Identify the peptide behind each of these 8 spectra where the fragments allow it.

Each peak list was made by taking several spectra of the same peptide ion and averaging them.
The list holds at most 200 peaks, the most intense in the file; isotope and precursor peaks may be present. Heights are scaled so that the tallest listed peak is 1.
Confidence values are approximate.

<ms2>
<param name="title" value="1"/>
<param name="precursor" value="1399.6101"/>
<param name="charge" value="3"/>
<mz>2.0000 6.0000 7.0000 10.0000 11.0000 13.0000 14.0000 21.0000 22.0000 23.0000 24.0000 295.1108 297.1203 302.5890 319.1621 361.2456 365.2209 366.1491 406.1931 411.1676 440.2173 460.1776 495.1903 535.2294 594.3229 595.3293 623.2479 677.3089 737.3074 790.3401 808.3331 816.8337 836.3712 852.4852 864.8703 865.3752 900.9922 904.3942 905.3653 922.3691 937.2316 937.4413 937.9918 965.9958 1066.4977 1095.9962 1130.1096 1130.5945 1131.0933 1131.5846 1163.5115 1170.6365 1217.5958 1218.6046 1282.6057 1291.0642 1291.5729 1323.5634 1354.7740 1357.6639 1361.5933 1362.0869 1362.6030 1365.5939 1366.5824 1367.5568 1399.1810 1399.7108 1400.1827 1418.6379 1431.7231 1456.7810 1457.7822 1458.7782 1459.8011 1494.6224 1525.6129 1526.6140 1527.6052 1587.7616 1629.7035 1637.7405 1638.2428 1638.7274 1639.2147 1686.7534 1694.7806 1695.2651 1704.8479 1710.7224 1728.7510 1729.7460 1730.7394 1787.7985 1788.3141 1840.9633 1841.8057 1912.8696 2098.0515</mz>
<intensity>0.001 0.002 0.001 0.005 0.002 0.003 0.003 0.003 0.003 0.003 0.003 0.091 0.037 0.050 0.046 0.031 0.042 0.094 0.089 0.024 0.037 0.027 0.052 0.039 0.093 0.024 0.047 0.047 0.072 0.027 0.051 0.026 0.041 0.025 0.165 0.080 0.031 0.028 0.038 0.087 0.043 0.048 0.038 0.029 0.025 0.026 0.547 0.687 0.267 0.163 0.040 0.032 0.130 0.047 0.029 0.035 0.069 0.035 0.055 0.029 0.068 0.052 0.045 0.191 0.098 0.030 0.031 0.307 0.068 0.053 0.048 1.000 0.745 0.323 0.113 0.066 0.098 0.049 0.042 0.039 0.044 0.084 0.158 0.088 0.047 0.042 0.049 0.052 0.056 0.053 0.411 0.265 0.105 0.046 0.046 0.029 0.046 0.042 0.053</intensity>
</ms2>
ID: MYAEQGGANPDQVLNMTWN[+0.9840]YAIPHEPSSEEVAMESN[+0.9840]GK
Posterior probability: 0.50
Not ruled out: MYAEQGGANPDQVLN[+0.9840]MTWNYAIPHEPSSEEVAMESN[+0.9840]GK 0.30; MYAEQGGAN[+0.9840]PDQVLNMTWNYAIPHEPSSEEVAMESN[+0.9840]GK 0.05
These differ only in where the modification sits.
Fragment assignments (top candidate): b2 (295.1108); y3 (319.1621); b3 (366.1491); y4 (406.1931); PDQV internal (440.2173); b4 (495.1903); y5 (535.2294); b5 (623.2479); b7 (737.3074); b8-H2O (790.3401); b8 (808.3331); y8 (836.3712); y16++ (864.8703); y16++ iso1 (865.3752); b9-NH3 (905.3653); b9 (922.3691); y20++ (1095.9962); y11-H2O (1163.5115); b13 (1361.5933); b13 iso1 (1362.6030); y13 (1365.5939); y13 iso1 (1366.5824); y25++ (1418.6379); y14 (1494.6224); y29-NH3++ (1629.7035); y30-NH3++ (1686.7534); y16-H2O (1710.7224); y16 (1728.7510); y16 iso1 (1729.7460); y16 iso2 (1730.7394); y33++ (1787.7985); y33++ iso1 (1788.3141); y17 (1841.8057); y18 (1912.8696)

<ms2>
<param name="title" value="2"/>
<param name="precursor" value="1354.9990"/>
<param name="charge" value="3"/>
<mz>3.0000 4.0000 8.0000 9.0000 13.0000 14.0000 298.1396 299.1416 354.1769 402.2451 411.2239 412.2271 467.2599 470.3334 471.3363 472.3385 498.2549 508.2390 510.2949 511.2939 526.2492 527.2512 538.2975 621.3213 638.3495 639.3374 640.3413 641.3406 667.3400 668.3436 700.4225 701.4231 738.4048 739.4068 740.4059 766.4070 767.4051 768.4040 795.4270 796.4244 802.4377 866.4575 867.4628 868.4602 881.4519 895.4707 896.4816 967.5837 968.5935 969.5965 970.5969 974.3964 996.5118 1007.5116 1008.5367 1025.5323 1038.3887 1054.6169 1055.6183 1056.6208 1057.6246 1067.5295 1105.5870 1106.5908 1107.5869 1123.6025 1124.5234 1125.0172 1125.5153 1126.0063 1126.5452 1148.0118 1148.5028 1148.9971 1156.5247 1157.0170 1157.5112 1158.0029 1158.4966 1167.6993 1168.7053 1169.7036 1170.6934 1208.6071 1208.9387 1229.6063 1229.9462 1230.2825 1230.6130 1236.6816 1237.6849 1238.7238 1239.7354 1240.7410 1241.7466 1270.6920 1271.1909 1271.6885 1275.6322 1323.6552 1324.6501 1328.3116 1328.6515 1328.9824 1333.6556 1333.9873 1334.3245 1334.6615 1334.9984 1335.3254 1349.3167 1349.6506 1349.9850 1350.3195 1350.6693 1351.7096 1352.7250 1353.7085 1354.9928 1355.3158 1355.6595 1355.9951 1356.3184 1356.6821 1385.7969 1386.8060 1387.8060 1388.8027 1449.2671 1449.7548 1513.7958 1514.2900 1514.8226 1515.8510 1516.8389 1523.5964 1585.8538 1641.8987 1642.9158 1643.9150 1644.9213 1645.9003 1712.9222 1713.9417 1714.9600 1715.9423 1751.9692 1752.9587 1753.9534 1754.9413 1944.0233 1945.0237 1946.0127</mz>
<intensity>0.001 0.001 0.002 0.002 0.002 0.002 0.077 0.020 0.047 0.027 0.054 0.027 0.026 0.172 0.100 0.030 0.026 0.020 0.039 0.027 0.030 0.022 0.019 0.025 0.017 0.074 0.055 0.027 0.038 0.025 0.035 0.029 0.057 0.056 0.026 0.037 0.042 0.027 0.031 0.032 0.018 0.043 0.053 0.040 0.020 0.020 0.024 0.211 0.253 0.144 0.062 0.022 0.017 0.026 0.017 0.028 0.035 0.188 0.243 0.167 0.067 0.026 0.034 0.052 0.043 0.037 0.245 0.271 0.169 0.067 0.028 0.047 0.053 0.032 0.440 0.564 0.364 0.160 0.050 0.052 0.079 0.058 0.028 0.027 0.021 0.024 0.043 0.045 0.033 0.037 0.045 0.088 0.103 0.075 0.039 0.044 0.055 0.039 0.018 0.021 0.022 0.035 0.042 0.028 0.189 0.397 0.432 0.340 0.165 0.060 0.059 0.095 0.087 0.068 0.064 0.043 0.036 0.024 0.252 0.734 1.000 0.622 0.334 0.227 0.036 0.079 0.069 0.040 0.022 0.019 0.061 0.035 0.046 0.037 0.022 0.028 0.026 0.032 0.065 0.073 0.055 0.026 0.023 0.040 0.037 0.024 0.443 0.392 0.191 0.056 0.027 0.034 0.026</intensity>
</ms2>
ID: NFDNM[+15.9949]REDEGLADRATFVVDPQGIIQAIEVTAEGIGR
Posterior probability: 0.60
Not ruled out: anything else 0.40
Fragment assignments: y4 (402.2451); VVDP internal (411.2239); VVDP internal iso1 (412.2271); y8 (802.4377); b8-CH4SO (974.3964); b8 (1038.3887); y21++ (1106.5908); b20-NH3++ (1148.0118); b20-NH3++ iso1 (1148.5028); b20-NH3++ iso2 (1148.9971); b20++ (1156.5247); b20++ iso1 (1157.0170); b20++ iso2 (1157.5112); b20++ iso3 (1158.0029); y34+++ (1229.6063); y34+++ iso1 (1229.9462); y34+++ iso2 (1230.2825); y34+++ iso3 (1230.6130); y24++ (1270.6920); y24++ iso1 (1271.1909); y24++ iso2 (1271.6885); parent-CH4SO+++ (1333.6556); parent-CH4SO+++ iso1 (1333.9873); parent-CH4SO+++ iso2 (1334.3245); parent-CH4SO+++ iso3 (1334.6615); parent-NH3+++ (1349.3167); parent-NH3+++ iso1 (1349.6506); parent-NH3+++ iso2 (1349.9850); parent-NH3+++ iso3 (1350.3195); parent+++ (1354.9928); parent+++ iso1 (1355.3158); parent+++ iso2 (1355.6595); parent+++ iso3 (1355.9951); b13 (1523.5964); y17 (1751.9692); y17 iso1 (1752.9587); y17 iso2 (1753.9534); y17 iso3 (1754.9413)

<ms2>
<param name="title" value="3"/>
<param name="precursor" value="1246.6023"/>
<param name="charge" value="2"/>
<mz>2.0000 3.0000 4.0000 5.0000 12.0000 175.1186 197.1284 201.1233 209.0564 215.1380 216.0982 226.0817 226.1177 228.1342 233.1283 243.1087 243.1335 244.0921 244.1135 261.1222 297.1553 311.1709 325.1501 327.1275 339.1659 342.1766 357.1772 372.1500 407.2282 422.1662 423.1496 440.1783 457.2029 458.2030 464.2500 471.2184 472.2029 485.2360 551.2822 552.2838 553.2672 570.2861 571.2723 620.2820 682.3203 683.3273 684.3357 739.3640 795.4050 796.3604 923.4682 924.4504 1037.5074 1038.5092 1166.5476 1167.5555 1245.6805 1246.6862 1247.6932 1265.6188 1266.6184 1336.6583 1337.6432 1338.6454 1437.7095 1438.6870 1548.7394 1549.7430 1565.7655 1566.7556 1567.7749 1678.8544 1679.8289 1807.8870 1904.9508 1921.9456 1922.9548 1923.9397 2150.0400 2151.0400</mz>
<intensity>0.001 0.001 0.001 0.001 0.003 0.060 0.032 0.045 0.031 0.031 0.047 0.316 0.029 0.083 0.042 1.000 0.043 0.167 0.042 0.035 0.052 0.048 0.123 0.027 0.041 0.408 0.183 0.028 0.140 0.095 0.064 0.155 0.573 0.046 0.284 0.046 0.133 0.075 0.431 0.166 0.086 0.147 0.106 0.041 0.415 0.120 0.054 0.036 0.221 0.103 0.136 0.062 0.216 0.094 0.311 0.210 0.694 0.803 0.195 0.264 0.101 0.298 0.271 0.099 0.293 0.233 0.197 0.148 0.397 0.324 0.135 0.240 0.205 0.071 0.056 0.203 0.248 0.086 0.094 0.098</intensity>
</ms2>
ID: NQVDIN[+0.9840]EIQTAVENQLMSGPYK
Posterior probability: 0.99
Fragment assignments: EI-CO internal (215.1380); EN-CO internal (216.0982); b2-NH3 (226.0817); QV internal (228.1342); PY-CO internal (233.1283); b2 (243.1087); EI internal (243.1335); EN internal (244.0921); b2 iso1 (244.1135); PY internal (261.1222); b3-NH3 (325.1501); b3 (342.1766); ENQ internal (372.1500); y3 (407.2282); b4-NH3 (440.1783); b4 (457.2029); b4 iso1 (458.2030); y4 (464.2500); VENQ internal (471.2184); ENQL internal (485.2360); y5 (551.2822); y5 iso1 (552.2838); b5-NH3 (553.2672); b5 (570.2861); y6 (682.3203); y6 iso1 (683.3273); y6 iso2 (684.3357); y7 (795.4050); y8 (923.4682); y9 (1037.5074); y9 iso1 (1038.5092); y10 (1166.5476); y10 iso1 (1167.5555); y11 (1265.6188); y11 iso1 (1266.6184); y12 (1336.6583); y12 iso1 (1337.6432); y12 iso2 (1338.6454); y13 (1437.7095); y14-NH3 (1548.7394); y14-NH3 iso1 (1549.7430); y14 (1565.7655); y14 iso1 (1566.7556); y14 iso2 (1567.7749); y15 (1678.8544); y16 (1807.8870)

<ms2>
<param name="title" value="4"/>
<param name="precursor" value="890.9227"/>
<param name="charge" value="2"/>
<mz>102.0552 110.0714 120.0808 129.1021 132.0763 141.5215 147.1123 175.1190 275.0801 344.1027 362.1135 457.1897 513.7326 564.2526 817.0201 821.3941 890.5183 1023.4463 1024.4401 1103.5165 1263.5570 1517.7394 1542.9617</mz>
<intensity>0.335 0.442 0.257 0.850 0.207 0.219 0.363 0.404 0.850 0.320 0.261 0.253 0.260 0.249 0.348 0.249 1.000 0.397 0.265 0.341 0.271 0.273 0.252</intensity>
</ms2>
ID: NC[+57.0215]SLAVLN[+0.9840]SGSLTDNSK
Posterior probability: 0.90
Fragment assignments: y1-H2O (129.1021); y1 (147.1123); b2 (275.0801); b3-H2O (344.1027); b3 (362.1135); b4-H2O (457.1897); y5 (564.2526); y8 (821.3941); y10 (1023.4463); y10 iso1 (1024.4401)

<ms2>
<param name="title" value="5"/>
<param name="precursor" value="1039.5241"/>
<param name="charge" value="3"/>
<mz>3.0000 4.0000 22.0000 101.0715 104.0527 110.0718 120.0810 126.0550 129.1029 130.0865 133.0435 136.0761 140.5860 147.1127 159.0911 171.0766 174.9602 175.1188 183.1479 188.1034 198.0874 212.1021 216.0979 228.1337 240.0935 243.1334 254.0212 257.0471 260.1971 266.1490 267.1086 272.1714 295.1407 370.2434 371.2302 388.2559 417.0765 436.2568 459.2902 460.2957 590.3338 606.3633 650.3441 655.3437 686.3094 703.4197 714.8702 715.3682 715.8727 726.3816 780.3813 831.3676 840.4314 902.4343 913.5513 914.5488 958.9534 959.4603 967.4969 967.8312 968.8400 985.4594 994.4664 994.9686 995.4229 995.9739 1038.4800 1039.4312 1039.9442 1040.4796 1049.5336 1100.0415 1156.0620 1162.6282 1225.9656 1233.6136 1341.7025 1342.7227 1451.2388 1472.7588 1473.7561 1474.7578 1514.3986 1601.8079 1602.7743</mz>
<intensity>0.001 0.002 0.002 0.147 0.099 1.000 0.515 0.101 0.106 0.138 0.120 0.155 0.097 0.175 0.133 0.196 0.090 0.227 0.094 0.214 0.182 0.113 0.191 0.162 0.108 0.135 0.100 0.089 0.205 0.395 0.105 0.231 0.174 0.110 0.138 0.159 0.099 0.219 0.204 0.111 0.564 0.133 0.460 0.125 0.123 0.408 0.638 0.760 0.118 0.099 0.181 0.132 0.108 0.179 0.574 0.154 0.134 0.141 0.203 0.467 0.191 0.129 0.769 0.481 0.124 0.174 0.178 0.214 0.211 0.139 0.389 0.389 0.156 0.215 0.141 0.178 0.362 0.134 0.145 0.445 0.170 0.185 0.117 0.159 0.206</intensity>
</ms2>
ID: NTPPAGLGITMPN[+0.9840]LHEMGGENAPIIMAQLK
Posterior probability: 0.85
Not ruled out: anything else 0.15
Fragment assignments: imm Q (101.0715); imm M (104.0527); imm H (110.0718); y1-H2O (129.1029); y1-NH3 (130.0865); y1 (147.1127); a2 (188.1034); b2-H2O (198.0874); b2 (216.0979); GLG internal (228.1337); y2 (260.1971); PPA internal (266.1490); b3-H2O (295.1407); y3-H2O (370.2434); y3-NH3 (371.2302); y3 (388.2559); PPAGL internal (436.2568); y4 (459.2902); y4 iso1 (460.2957); y5 (590.3338); y6 (703.4197); y8 (913.5513); y8 iso1 (914.5488); y28+++ (967.8312); y23++ (1233.6136); y28++ (1451.2388); y14 (1472.7588); y14 iso1 (1473.7561); y14 iso2 (1474.7578); y15 (1601.8079)

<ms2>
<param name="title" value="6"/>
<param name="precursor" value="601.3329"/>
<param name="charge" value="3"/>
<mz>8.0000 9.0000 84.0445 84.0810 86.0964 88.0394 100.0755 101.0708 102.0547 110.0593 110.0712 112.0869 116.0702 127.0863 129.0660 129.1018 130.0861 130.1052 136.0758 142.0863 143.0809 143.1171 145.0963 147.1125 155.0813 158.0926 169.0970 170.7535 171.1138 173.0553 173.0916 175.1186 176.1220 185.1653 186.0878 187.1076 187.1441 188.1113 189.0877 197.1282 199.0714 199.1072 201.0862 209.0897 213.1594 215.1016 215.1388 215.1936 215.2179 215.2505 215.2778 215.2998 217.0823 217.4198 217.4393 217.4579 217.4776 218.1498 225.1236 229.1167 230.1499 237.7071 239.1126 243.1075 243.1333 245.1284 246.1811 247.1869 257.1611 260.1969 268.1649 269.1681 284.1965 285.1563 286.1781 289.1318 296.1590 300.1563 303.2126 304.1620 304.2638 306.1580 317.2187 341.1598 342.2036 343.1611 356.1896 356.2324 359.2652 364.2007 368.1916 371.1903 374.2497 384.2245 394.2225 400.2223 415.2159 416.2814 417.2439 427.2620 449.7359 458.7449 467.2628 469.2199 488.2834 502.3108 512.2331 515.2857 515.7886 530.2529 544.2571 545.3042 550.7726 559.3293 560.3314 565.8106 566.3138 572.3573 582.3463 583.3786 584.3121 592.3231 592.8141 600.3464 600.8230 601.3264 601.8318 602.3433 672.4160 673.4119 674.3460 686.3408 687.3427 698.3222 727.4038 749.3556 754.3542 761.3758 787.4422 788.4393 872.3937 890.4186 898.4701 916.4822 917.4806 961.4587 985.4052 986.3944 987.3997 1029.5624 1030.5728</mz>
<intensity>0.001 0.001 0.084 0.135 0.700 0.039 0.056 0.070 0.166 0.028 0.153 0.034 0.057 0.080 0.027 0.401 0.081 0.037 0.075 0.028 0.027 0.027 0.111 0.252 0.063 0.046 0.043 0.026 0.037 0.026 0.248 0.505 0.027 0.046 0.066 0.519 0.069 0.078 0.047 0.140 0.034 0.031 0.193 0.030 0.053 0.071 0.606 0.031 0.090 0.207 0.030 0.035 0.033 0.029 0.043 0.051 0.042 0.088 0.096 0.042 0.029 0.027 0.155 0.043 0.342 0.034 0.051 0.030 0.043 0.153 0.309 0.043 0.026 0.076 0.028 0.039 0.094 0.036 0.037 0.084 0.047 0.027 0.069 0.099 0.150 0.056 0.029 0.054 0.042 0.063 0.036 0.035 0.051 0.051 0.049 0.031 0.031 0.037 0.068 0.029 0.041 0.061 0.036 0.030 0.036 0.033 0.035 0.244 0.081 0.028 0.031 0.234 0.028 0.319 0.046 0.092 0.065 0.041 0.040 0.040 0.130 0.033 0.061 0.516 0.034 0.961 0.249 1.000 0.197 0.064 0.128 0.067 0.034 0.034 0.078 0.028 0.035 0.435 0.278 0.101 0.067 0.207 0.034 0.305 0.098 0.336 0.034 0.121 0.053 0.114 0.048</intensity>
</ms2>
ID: MVLEKATLEDLGQAKR
Posterior probability: 0.99
Fragment assignments: imm E-H2O (84.0445); imm K-NH3 (84.0810); imm L/I (86.0964); imm D (88.0394); imm Q (101.0708); imm E (102.0547); imm R-NH3 (112.0869); y1-NH3 (158.0926); y1 (175.1186); y1 iso1 (176.1220); ATL-H2O internal (268.1649); ATL-H2O internal iso1 (269.1681); ATL internal (286.1781); y2 (303.2126); VLE internal (342.2036); y3 (374.2497); y7++ (394.2225); ATLE internal (415.2159); y8-H2O++ (449.7359); y8++ (458.7449); y4 (502.3108); y9++ (515.2857); y9++ iso1 (515.7886); y5 (559.3293); y5 iso1 (560.3314); b5-NH3 (584.3121); y11-H2O++ (592.3231); y11-NH3++ (592.8141); parent+++ (601.3264); y6 (672.4160); y6 iso1 (673.4119); y7 (787.4422); y7 iso1 (788.4393); y8-H2O (898.4701); y8 (916.4822); y8 iso1 (917.4806); y9 (1029.5624); y9 iso1 (1030.5728)

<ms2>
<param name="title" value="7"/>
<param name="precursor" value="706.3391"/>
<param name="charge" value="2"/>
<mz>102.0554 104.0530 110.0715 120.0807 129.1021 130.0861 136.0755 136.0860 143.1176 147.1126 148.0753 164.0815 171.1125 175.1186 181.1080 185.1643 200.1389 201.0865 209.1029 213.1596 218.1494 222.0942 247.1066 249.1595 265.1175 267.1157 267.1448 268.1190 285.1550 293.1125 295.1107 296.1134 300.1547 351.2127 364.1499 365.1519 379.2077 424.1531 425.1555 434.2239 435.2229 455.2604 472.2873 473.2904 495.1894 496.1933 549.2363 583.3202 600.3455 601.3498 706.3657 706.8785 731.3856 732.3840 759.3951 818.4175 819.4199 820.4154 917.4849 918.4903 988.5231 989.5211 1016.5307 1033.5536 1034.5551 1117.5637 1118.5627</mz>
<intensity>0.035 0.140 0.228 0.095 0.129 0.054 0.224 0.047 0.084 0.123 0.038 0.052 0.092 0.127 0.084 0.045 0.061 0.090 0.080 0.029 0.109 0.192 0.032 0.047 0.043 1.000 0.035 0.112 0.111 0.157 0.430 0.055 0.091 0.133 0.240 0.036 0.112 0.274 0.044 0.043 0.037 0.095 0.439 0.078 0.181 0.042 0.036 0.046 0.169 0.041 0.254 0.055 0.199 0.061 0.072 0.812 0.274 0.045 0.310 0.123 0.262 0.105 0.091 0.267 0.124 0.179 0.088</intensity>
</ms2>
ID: MYEAVSMQPSLR
Posterior probability: 0.99
Fragment assignments: imm E (102.0554); imm M (104.0530); imm Y (136.0755); AV-CO internal (143.1176); AV internal (171.1125); y1 (175.1186); EA internal (201.0865); YE-CO internal (265.1175); a2 (267.1157); a2 iso1 (268.1190); YE internal (293.1125); b2 (295.1107); b2 iso1 (296.1134); EAV internal (300.1547); YEA internal (364.1499); YEA internal iso1 (365.1519); b3 (424.1531); b3 iso1 (425.1555); y4-NH3 (455.2604); y4 (472.2873); y4 iso1 (473.2904); b4 (495.1894); b4 iso1 (496.1933); y5-NH3 (583.3202); y5 (600.3455); y5 iso1 (601.3498); y6 (731.3856); y6 iso1 (732.3840); y7 (818.4175); y7 iso1 (819.4199); y7 iso2 (820.4154); y8 (917.4849); y8 iso1 (918.4903); y9 (988.5231); y9 iso1 (989.5211); y10 (1117.5637); y10 iso1 (1118.5627)

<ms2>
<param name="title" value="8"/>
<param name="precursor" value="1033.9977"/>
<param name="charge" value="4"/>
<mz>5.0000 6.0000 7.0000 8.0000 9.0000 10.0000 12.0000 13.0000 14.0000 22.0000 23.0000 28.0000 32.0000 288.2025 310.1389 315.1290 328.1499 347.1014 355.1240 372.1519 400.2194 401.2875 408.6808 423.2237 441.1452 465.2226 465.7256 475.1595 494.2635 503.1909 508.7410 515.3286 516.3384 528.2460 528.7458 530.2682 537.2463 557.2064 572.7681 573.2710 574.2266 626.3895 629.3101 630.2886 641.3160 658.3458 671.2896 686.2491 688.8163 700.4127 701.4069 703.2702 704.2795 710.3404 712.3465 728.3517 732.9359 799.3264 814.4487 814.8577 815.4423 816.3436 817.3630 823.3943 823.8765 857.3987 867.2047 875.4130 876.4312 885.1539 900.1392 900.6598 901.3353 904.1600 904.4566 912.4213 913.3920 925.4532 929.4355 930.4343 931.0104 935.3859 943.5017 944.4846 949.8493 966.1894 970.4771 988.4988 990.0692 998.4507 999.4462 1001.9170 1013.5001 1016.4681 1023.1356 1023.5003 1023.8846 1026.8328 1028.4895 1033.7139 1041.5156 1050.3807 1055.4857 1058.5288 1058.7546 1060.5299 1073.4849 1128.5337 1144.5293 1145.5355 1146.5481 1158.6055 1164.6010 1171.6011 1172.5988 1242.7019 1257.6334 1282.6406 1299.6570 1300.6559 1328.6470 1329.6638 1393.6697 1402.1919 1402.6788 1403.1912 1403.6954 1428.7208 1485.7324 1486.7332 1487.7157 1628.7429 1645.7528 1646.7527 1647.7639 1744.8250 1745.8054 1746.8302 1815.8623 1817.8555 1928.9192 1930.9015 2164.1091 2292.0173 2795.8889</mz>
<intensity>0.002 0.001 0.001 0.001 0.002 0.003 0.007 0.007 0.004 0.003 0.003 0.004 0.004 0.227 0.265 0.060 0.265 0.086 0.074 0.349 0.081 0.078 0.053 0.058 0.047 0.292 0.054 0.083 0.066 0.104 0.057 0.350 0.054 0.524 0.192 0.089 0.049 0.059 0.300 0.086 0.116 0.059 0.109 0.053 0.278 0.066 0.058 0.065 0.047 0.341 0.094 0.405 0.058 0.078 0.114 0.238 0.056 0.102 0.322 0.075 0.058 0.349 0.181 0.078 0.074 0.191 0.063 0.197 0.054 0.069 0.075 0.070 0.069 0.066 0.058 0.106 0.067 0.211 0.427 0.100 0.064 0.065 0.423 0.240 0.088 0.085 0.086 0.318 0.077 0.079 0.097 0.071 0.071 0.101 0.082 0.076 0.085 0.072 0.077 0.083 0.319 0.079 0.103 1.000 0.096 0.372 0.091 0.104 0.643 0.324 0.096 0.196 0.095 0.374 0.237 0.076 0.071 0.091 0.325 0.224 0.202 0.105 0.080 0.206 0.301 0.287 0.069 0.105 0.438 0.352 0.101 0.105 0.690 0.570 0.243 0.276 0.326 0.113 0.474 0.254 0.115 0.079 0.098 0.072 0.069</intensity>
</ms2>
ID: NEQMAELLSGALAPETLAESFIAVC[+57.0215]GEQ[+0.9840]LDEN[+0.9840]GQNLIR
Posterior probability: 0.80
Not ruled out: NEQMAELLSGALAPETLAESFIAVC[+57.0215]GEQLDEN[+0.9840]GQN[+0.9840]LIR 0.15
These differ only in where the modification sits.
Fragment assignments (top candidate): y2 (288.2025); PET-H2O internal (310.1389); PET internal (328.1499); C[+57.0215]GE internal (347.1014); b3-NH3 (355.1240); b3 (372.1519); y3 (401.2875); b4 (503.1909); y4 (515.3286); y4 iso1 (516.3384); y9++ (530.2682); b5-NH3 (557.2064); b5 (574.2266); PETLAE internal (641.3160); b6-NH3 (686.2491); y6 (700.4127); y6 iso1 (701.4069); b6 (703.2702); b6 iso1 (704.2795); b7-NH3 (799.3264); b7 (816.3436); b8-NH3 (912.4213); b8 (929.4355); b8 iso1 (930.4343); y8 (944.4846); b9-H2O (998.4507); b9-NH3 (999.4462); b9 (1016.4681); y9-H2O (1041.5156); b10-H2O (1055.4857); b10 (1073.4849); b11 (1144.5293); b11 iso1 (1145.5355); b11 iso2 (1146.5481); b12 (1257.6334); a13 (1300.6559); b13 (1328.6470); b13 iso1 (1329.6638); y13 (1487.7157); y15 (1746.8302); y34++ (1815.8623); y16 (1817.8555); y17 (1930.9015)

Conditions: Sample from Escherichia coli. Ions fragmented via HCD.